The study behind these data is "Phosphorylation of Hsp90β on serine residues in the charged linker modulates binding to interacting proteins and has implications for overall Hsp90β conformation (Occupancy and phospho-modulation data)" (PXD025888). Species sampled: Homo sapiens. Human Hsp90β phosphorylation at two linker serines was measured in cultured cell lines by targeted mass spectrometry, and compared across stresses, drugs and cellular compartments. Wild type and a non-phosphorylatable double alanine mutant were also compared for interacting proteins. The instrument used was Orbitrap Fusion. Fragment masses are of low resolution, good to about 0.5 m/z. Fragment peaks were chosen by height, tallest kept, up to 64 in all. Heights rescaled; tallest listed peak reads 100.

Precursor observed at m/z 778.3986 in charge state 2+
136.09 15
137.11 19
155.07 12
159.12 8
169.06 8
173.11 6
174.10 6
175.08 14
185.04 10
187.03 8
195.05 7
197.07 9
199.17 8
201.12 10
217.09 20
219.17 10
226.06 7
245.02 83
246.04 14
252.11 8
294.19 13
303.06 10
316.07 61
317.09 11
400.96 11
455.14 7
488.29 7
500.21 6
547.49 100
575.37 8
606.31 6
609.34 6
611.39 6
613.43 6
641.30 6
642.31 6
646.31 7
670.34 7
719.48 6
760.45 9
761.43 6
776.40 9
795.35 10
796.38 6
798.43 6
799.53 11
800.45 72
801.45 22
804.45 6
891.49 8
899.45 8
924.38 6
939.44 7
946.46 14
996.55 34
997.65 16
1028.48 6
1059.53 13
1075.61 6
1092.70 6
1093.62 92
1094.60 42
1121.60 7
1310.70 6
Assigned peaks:
155.07 → y_1
488.29 → y_4
575.37 → y_5
800.45 → y_7
400.96 → y_7^2
899.45 → y_8
996.55 → y_9
1093.62 → y_10
547.49 → y_10^2
245.02 → b_2
316.07 → b_3
137.11 → y_1-H2O
1075.61 → y_10-H2O
217.09 → a_2
136.09 → immonium Y
801.45 → y_7 13C
997.65 → y_9 13C
1094.60 → y_10 13C
Proposed sequence: DEAFPPVPQSLGYK[+8.0142] (0.99)
PTMs: a heavy SILAC label on K14; Molecular formula: C66[13C]6H106N14[15N]2O22; Explained intensity: 63%; Bonds covered: 9 of 13; Neutral mass: 1554.783 Da; Order not shown by the fragments: D1-E2, P8-Q9, L11-Y13